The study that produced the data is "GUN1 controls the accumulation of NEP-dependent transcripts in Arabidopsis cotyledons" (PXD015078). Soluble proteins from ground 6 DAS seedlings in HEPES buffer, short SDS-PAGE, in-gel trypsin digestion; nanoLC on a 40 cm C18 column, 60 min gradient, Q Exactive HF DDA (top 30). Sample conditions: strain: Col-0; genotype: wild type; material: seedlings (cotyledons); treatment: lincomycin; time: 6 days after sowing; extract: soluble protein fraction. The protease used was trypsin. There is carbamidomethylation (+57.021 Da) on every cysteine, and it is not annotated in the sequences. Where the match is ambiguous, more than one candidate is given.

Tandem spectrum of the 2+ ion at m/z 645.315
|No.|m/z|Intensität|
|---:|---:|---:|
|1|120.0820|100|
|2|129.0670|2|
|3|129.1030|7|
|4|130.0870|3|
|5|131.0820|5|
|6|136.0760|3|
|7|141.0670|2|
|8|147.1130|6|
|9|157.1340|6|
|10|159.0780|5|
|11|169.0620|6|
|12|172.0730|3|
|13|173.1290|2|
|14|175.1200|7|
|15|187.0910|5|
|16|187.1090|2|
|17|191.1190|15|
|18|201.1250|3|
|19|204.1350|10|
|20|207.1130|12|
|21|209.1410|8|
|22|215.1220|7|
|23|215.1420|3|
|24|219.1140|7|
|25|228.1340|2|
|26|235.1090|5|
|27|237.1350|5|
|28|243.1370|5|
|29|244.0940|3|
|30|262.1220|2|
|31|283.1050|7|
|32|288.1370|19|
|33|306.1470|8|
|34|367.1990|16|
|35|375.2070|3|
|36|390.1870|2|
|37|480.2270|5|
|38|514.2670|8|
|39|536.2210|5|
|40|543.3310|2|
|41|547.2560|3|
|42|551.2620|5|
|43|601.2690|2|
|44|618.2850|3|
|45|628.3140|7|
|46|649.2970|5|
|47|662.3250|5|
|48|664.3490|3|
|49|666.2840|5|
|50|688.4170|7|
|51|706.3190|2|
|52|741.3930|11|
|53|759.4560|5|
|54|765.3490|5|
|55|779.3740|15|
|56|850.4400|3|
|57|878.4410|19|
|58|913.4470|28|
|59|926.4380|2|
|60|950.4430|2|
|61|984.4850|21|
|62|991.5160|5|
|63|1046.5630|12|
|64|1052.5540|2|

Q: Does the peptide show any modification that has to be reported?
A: None to report.

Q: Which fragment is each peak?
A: y1 = 147.1130, y2 = 204.1350, y3 = 367.1990, y4 = 514.2670, y5 = 628.3140, y6 = 741.3930, y8 = 913.4470, y9 = 984.4850, b2 = 159.0780, b3 = 306.1470, b7 = 662.3250, y1-H2O = 129.1030, y1-NH3 = 130.0870, y2-NH3 = 187.1090, b2-H2O = 141.0670, b3-H2O = 288.1370, a2 = 131.0820, internal-AG = 129.0670, internal-FA-CO = 191.1190, internal-SF-CO = 207.1130, internal-FA = 219.1140, internal-LN = 228.1340, internal-SF = 235.1090, internal-AGD = 244.0940, internal-NF = 262.1220, internal-LNF = 375.2070, F immonium = 120.0820, Y immonium = 136.0760

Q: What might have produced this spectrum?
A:
1. ASFAGDLNFYGK | 0.99

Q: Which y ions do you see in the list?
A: y1, y2, y3, y4, y5, y6, y8 and y9.

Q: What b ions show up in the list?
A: b2, b3 and b7.

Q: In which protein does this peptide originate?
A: Methylmalonate-semialdehyde dehydrogenase [acylating], mitochondrial (ALDH6B2, Q0WM29), residues 563 to 574 (other genes whose proteins hold it: 3).

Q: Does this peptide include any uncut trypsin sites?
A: Count: 0.